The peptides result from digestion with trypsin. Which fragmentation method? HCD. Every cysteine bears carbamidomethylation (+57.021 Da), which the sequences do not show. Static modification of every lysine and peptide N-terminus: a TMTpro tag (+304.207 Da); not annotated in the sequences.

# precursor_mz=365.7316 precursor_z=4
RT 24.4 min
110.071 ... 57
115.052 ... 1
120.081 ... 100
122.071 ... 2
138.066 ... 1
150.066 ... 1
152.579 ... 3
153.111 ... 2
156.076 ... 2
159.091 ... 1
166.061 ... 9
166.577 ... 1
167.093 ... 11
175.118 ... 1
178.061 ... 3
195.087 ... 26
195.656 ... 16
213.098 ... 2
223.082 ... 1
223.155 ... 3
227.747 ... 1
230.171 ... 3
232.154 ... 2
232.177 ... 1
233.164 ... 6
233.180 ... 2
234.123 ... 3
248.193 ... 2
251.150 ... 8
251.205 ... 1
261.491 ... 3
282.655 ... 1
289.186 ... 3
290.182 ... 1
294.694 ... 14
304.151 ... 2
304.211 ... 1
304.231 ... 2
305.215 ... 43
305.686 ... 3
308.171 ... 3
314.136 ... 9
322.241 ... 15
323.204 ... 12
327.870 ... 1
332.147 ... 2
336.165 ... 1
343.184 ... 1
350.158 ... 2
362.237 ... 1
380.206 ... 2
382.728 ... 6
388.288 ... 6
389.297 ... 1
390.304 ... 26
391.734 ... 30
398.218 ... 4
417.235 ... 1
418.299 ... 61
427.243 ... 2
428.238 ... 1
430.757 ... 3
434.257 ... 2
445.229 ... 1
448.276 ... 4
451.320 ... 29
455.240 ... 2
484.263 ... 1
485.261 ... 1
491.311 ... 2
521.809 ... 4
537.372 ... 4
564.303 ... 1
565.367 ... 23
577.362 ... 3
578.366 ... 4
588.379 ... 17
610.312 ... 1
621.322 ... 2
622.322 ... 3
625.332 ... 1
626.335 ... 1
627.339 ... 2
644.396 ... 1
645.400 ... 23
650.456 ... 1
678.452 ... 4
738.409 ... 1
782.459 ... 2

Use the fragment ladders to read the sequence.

The precursor is at m/z 365.7316, its charge is 4+, and its neutral mass is 1458.897 Da.

Take water plus a proton (19.018) as the start and read the y series from the C-terminus:
y1 451.320: +432.302 = K(+304.21)
y2 588.379: +137.059 = H
y3 645.400: +57.021 = G
y4 782.459: +137.059 = H
From the last y ion up to MH+: 677.45 = a stretch of undetermined residues

b ladder, read from the N-terminal end, beginning with a proton (1.007):
b1 418.299: +417.292 = L/I with the terminal +304.21
b2 565.367: +147.068 = F
b3 678.452: +113.085 = L/I

Match = IFIHGHK, mass (calc.) = 1458.896 Da. The steps do not tell L from I, so the letters chosen there are not shown by the ladders.

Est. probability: 0.99
Identified fragments: 451.320 y1, 588.379 y2, 294.694 y2^2, 645.400 y3, 323.204 y3^2, 782.459 y4, 391.734 y4^2, 261.491 y4^3, 448.276 y5^2, 521.809 y6^2, 418.299 b1, 565.367 b2, 678.452 b3, 390.304 a1, 537.372 a2, 650.456 a3, 167.093 HG-CO internal, 195.087 HG internal, 223.155 IH-CO internal, 251.150 IH internal, 308.171 IHG internal, 332.147 HGH internal, 398.218 FIH internal, 445.229 IHGH internal, 455.240 FIHG internal, 110.071 imm. H, 120.081 imm. F, 305.215 cleaved tag